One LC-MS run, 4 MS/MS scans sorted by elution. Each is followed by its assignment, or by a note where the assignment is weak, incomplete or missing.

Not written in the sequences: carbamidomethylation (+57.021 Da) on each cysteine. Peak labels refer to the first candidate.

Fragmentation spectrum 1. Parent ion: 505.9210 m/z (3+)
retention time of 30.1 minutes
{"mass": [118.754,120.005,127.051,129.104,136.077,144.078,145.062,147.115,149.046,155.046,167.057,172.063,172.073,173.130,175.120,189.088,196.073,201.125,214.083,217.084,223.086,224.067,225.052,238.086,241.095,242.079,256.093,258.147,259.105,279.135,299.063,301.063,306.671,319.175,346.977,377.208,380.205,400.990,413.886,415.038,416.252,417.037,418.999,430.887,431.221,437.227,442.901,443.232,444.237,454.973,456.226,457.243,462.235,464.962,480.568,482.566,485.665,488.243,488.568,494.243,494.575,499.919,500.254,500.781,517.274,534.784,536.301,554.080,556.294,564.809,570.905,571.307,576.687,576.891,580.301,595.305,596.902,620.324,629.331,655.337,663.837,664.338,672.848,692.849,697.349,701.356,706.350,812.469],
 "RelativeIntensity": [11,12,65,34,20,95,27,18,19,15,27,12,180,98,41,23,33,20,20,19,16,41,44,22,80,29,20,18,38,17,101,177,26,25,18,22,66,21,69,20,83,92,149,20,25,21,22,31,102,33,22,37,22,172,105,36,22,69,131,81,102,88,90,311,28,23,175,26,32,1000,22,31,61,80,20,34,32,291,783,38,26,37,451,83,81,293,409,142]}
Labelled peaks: 175.120 [y1 +R], 319.175 [y3 +GS], 306.671 [y5(2+) +HR], 380.205 [y6(2+) +F], 444.237 [y7(2+) +Q], 500.781 [y8(2+) +L], 536.301 [y9(2+) +A], 564.809 [y10(2+) +G], 629.331 [y11(2+) +E], 672.848 [y12(2+) +S], 701.356 [y13(2+) +G], 172.073 [b2 +NG], 259.105 [b3 +S], 595.305 [y5-NH3], 556.294 [y10-NH3(2+)], 620.324 [y11-H2O(2+)], 663.837 [y12-H2O(2+)], 664.338 [y12-NH3(2+)], 692.849 [y13-NH3(2+)], 155.046 [b2-NH3], 241.095 [b3-H2O], 242.079 [b3-NH3], 144.078 [a2], 499.919 [prec-H2O(3+)], 127.051 [internal GS-H2O], 145.062 [internal GS], 189.088 [internal SE-CO], 217.084 [internal SE], 500.254 [prec-H2O(3+) iso1]
Possible sequences: {"NGSEGALQFHRGSR": 0.99}
Calculated mass: 1514.7338 Da; Matched intensity: 59%; Measured neutral mass: 1514.741 Da; Residues the ladder does not order: H10-R11, G12-S13

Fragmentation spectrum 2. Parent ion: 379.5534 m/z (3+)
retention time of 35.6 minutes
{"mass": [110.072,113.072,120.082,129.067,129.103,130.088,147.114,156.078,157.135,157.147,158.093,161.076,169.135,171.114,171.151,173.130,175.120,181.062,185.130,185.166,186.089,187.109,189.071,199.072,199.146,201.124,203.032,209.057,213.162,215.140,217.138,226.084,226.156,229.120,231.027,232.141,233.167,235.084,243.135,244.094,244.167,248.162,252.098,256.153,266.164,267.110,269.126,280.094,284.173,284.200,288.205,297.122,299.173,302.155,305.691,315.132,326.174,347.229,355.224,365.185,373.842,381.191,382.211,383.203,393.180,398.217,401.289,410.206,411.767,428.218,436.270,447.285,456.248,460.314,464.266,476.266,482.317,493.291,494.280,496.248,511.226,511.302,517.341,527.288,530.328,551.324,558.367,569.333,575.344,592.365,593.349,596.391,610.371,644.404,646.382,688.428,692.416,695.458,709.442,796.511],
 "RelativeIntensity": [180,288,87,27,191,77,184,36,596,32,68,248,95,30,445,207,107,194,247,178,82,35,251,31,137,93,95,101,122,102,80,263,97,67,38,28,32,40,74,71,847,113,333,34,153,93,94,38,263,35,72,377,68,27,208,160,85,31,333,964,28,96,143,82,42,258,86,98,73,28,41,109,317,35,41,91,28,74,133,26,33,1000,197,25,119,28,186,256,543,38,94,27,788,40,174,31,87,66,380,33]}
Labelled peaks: 147.114 [y1 +K], 284.173 [y2 +H], 398.217 [y3 +N], 511.302 [y4 +L], 256.153 [y4(2+)], 610.371 [y5 +V], 305.691 [y5(2+)], 709.442 [y6 +V], 355.224 [y6(2+)], 411.767 [y7(2+) +I], 447.285 [y8(2+) +A], 244.094 [b2 +EN], 315.132 [b3 +A], 428.218 [b4 +I], 527.288 [b5 +V], 129.103 [y1-H2O], 130.088 [y1-NH3], 266.164 [y2-H2O], 381.191 [y3-NH3], 493.291 [y4-H2O], 494.280 [y4-NH3], 593.349 [y5-NH3], 692.416 [y6-NH3], 226.084 [b2-H2O], 297.122 [b3-H2O], 410.206 [b4-H2O], 284.200 [internal AIV], 299.173 [internal NAI], 464.266 [internal VLNH], 110.072 [H immonium]
Possible sequences: {"ENAIVVLNHK": 0.99}
Calculated mass: 1135.6350 Da; Matched intensity: 38%; Measured neutral mass: 1135.638 Da; Residues the ladder does not order: E1-N2

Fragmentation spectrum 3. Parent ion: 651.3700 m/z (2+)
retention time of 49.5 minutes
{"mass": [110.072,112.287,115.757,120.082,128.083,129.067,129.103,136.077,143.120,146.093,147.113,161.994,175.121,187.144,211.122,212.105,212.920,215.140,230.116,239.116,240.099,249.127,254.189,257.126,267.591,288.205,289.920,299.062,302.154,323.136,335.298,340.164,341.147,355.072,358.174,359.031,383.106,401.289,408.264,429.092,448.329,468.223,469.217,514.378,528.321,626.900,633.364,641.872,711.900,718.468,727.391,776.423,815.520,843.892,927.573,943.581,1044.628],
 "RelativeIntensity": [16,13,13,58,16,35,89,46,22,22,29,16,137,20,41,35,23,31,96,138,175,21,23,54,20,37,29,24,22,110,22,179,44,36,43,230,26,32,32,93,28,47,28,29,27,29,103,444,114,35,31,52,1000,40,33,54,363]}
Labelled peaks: 175.121 [y1 +R], 288.205 [y2 +L], 401.289 [y3 +L], 514.378 [y4 +I], 718.468 [y6 +GF], 815.520 [y7 +P], 408.264 [y7(2+)], 943.581 [y8 +Q], 1044.628 [y9 +T], 257.126 [b2 +QQ], 358.174 [b3 +T], 239.116 [b2-H2O], 240.099 [b2-NH3], 340.164 [b3-H2O], 341.147 [b3-NH3], 468.223 [b4-H2O], 641.872 [prec-H2O(2+)], 212.105 [internal QT-H2O], 230.116 [internal QT], 302.154 [internal PGF], 528.321 [internal PGFIL], 120.082 [F immonium]
Possible sequences: {"QQTQPGFILLR isolated at M+1": 0.90}
Calculated mass: 1299.7299 Da; Matched intensity: 67%; Measured neutral mass: 1300.725 Da (M+1 peak); Residues the ladder does not order: G6-F7

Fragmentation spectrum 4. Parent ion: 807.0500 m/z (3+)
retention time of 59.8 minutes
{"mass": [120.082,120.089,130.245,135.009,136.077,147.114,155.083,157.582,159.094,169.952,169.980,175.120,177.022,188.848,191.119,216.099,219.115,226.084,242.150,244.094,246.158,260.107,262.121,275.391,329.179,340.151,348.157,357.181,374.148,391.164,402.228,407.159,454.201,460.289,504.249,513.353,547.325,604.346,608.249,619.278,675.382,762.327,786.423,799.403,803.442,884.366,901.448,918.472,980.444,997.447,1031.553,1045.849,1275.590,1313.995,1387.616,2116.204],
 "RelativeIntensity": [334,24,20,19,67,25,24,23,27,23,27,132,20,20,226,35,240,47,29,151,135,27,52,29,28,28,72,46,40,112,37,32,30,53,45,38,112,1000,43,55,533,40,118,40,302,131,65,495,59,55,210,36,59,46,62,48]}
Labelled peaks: 175.120 [y1 +R], 246.158 [y2 +A], 460.289 [y4 +TL], 547.325 [y5 +S], 604.346 [y6 +G], 675.382 [y7 +A], 803.442 [y8 +Q], 402.228 [y8(2+)], 918.472 [y9 +D], 1031.553 [y10 +L], 219.115 [b2 +AF], 348.157 [b3 +E], 884.366 [b7], 997.447 [b8 +I], 786.423 [y8-NH3], 901.448 [y9-NH3], 191.119 [a2], 216.099 [internal AGS], 242.150 [internal QI], 244.094 [internal DQ], 260.107 [internal MQ], 357.181 [internal LDQ], 407.159 [internal EYN], 504.249 [internal QIFN[+0.9840]], 120.082 [F immonium], 136.077 [Y immonium]
Possible sequences: {"AFEYNMQIFN[+0.9840]ELDQAGSTLAR": 0.70, "AFEYNMQIFNELDQAGSTLAR isolated at M+1": 0.25}
Deamidation and a 13C precursor both add about 1 Da.
Measured neutral mass: 2418.128 Da

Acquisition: Sample organism: Homo sapiens. The proteins had been digested by trypsin. Fragmentation was done with HCD.